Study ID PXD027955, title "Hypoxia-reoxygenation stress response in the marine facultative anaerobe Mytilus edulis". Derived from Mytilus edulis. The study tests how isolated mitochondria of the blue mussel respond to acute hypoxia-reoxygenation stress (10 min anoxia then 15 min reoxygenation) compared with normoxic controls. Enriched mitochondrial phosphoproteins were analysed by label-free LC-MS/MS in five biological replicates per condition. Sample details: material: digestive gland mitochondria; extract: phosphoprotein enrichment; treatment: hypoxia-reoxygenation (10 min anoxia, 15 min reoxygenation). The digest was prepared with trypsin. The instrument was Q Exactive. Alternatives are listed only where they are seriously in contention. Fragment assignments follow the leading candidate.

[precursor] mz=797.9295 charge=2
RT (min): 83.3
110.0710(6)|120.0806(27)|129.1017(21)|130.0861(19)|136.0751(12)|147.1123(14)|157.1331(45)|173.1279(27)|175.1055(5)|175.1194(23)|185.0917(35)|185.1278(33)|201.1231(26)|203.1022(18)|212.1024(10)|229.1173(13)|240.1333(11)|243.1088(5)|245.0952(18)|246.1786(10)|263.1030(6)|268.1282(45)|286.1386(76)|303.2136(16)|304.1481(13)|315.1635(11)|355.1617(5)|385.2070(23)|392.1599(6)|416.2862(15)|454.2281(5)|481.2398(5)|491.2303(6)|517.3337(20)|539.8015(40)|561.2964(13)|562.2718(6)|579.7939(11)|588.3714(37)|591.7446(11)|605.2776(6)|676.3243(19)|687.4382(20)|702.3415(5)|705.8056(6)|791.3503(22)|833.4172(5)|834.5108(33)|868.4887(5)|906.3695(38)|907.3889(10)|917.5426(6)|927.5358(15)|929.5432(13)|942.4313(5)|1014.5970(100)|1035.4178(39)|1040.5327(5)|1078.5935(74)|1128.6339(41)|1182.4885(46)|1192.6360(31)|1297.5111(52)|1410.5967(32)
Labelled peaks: {"y1": 147.1123, "y2": 246.1786, "y4": 416.2862, "y5": 517.3337, "y6": 588.3714, "y7": 687.4382, "y8": 834.5108, "y10": 1078.5935, "y10^2": 539.8015, "y11": 1192.6360, "b2": 203.1022, "b3": 304.1481, "y1-18": 129.1017, "y1-17": 130.0861, "y9-64": 917.5426, "y10-64": 1014.5970, "y11-64": 1128.6339, "b2-18": 185.0917, "b3-18": 286.1386, "b4-18": 385.2070, "a2": 175.1055, "internal TVN": 315.1635, "internal PM[Oxidation]F": 392.1599, "internal PM[Oxidation]FV": 491.2303, "internal PM[Oxidation]FVA": 562.2718, "imm. F": 120.0806}
First choice: TTTVNPM[Oxidation]FVATGLVK
Confidence: 99%
Formula: C71H119N17O22S
Calculated monoisotopic mass: 1593.8436 Da
Precursor error: +0.5 ppm
Intensity explained: 51%
Cleavages seen: 11 of 14
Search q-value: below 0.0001
Protein: Short-chain dehydrogenase/reductase 3 (MEDL_43176, A0A8S3TJ33)
Precursor neutral mass: 1593.844 Da
Stretches of unproven order: P6-M7, G12-L13
Likely also present: AILDFEDDDEEKR (2+, m/z 797.87): y1 175.1194, b2 185.1278, y2 303.2136, y4 561.2964, y5 676.3243, y6 791.3503, y8 1035.4178, y9 1182.4885, y10 1297.5111, y11 1410.5967